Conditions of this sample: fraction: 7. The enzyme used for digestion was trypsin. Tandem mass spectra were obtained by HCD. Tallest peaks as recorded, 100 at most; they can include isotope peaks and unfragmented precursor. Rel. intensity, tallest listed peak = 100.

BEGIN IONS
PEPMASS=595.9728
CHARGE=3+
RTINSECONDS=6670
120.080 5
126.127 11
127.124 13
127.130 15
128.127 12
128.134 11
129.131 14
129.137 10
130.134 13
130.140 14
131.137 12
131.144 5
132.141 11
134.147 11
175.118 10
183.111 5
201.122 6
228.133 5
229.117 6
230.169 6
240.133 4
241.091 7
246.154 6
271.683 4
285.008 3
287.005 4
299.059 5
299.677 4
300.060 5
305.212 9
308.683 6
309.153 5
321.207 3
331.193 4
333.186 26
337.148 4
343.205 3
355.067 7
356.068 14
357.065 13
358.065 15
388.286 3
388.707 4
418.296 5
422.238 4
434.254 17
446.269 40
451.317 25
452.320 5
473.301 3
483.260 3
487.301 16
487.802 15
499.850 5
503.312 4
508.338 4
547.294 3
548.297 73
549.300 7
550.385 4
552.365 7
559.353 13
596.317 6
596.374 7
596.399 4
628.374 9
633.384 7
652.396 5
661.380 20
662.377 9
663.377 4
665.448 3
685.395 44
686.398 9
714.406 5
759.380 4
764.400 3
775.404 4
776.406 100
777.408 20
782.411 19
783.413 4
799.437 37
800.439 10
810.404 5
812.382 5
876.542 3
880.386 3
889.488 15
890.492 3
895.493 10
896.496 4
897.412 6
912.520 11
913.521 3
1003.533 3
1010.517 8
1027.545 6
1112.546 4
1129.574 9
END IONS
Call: [TMTpro]-ENLDLNGS[Phospho]ILSAR
Est. probability: 99%
Theoretical neutral mass: 1784.8994 Da | Error: -1.6 ppm | Explained intensity: 69% | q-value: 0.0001 | Observed mass: 1784.897 Da | Order taken from the database: G7-S8
Fragment assignments: 126.13 [reporter], 127.12 [reporter], 127.13 [reporter], 128.13 [reporter], 128.13 [reporter], 129.13 [reporter], 129.14 [reporter], 130.13 [reporter], 130.14 [reporter], 131.14 [reporter], 131.14 [reporter], 132.14 [reporter], 134.15 [reporter], 175.12 [y1+], 183.11 [int LS-H2O], 201.12 [int LS], 228.13 [int NL], 229.12 [int LD], 246.15 [y2+], 305.21 [intact tag], 333.19 [y3+], 343.21 [y7-H3PO4++], 434.25 [b1+], 446.27 [y4+], 548.30 [b2+], 549.30 [b2+ iso1], 559.35 [y5+], 628.37 [y6-H3PO4+], 633.38 [a3+], 661.38 [b3+], 662.38 [b3+ iso1], 663.38 [b3+ iso2], 685.40 [y7-H3PO4+], 686.40 [y7-H3PO4+ iso1], 759.38 [b4-NH3+], 776.41 [b4+], 777.41 [b4+ iso1], 799.44 [y8-H3PO4+], 800.44 [y8-H3PO4+ iso1], 880.39 [y8-NH3+], 889.49 [b5+], 890.49 [b5+ iso1], 897.41 [y8+], 912.52 [y9-H3PO4+], 913.52 [y9-H3PO4+ iso1], 1003.53 [b6+], 1027.55 [y10-H3PO4+], 1129.57 [b8-H3PO4+]